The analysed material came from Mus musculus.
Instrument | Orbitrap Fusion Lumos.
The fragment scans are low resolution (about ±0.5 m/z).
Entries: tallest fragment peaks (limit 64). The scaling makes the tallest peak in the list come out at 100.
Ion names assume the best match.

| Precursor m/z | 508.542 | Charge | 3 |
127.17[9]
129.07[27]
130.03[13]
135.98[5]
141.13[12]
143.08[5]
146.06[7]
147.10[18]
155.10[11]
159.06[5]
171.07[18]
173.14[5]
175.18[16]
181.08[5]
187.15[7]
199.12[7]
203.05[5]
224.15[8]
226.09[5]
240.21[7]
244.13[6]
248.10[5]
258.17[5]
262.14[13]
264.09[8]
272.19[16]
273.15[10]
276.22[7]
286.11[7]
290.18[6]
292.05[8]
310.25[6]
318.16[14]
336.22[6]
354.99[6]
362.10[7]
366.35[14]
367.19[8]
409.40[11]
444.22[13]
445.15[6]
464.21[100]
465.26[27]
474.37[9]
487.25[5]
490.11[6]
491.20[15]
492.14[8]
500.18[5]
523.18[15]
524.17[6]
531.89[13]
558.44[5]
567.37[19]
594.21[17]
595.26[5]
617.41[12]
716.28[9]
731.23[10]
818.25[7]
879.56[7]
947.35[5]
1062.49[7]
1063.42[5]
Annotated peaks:
y1	175.18
y2-H2O	272.19
y2	290.18
y6 2+	366.35
y4	474.37
y6	731.23
Leading candidate: S[Phospho]S[Phospho]AGDKSEKAIDR
Match probability: 90%
Theoretical neutral mass: 1522.6066 Da
Stretches of unproven order: S1-S7, E8-K9, A10-I11